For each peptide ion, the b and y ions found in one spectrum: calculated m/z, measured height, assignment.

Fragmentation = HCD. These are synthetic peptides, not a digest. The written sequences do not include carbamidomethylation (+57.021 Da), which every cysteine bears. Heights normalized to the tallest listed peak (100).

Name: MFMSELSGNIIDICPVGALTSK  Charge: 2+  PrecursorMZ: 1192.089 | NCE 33
147.113=13 (y1)
234.145=21 (y2)
279.116=59 (b2)
335.193=30 (y3)
410.157=10 (b3)
448.277=24 (y4)
497.189=4 (b4)
519.314=16 (y5)
576.335=64 (y6)
626.231=7 (b5)
739.315=4 (b6)
772.456=100 (y8)
932.487=52 (y9)
997.412=8 (b9)
1045.571=23 (y10)
1160.598=36 (y11)
1273.682=38 (y12)
1386.766=9 (y13)
1500.809=5 (y14)
1557.830=11 (y15)
1644.863=16 (y16)

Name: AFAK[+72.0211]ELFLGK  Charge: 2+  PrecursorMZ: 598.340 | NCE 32
147.113=33 (y1)
204.134=69 (y2)
219.113=100 (b2)
290.150=12 (b3)
317.218=48 (y3)
453.768=9 (y7++)
464.287=38 (y4)
489.287=22 (y8++)
490.266=8 (b4)
562.821=10 (y9++)
577.371=35 (y5)
619.309=9 (b5)
706.413=58 (y6)
732.393=10 (b6)
879.461=7 (b7)
906.529=47 (y7)
977.567=98 (y8)
1124.635=6 (y9)

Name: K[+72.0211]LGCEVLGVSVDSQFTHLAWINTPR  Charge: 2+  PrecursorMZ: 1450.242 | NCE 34
175.119=22 (y1)
272.172=64 (y2)
314.207=45 (b2)
371.229=55 (b3)
373.219=21 (y3)
487.262=51 (y4)
600.346=82 (y5)
786.426=83 (y6)
857.463=100 (y7)
929.476=18 (b8)
965.472=12 (b17++)
970.547=48 (y8)
1107.606=49 (y9)
1208.653=27 (y10)
1355.722=24 (y11)
1483.781=9 (y12)
1570.812=48 (y13)
1685.839=31 (y14)
1784.908=12 (y15)
1871.940=42 (y16)
1929.938=91 (b17)

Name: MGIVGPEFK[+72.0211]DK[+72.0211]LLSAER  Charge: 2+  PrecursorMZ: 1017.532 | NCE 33
175.119=63 (y1)
189.069=30 (b2)
302.153=56 (b3)
304.162=7 (y2)
375.199=13 (y3)
462.231=41 (y4)
575.315=22 (y5)
602.333=7 (y9++)
688.399=19 (y6)
730.379=27 (b12++)
788.914=26 (y12++)
817.425=12 (y13++)
888.515=41 (y7)
1003.542=74 (y8)
1203.658=53 (y9)
1350.726=43 (y10)
1479.769=16 (y11)
1576.822=65 (y12)
1633.843=100 (y13)
1732.912=17 (y14)

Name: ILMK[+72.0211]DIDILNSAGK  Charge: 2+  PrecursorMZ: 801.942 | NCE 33
147.113=78 (y1)
204.134=30 (y2)
227.175=100 (b2)
275.171=24 (y3)
362.203=21 (y4)
476.246=67 (y5)
589.330=30 (y6)
702.414=17 (y7)
817.441=41 (y8)
930.525=23 (y9)
1045.552=27 (y10)

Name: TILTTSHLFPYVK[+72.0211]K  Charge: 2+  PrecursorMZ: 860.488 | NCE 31
147.113=56 (y1)
215.139=87 (b2)
328.223=24 (b3)
347.229=100 (y2)
434.250=1 (b8++)
446.297=29 (y3)
530.318=5 (b5)
552.316=10 (y8++)
595.832=5 (y9++)
609.361=5 (y4)
646.356=3 (y10++)
696.880=7 (y11++)
706.413=78 (y5)
753.422=41 (y12++)
754.409=15 (b7)
787.435=4 (b13++)
853.482=39 (y6)
867.493=33 (b8)
966.566=19 (y7)
1014.562=39 (b9)
1103.625=17 (y8)
1190.657=25 (y9)
1274.678=10 (b11)
1291.704=6 (y10)
1373.746=13 (b12)
1392.752=10 (y11)
1505.836=15 (y12)
1573.862=6 (b13)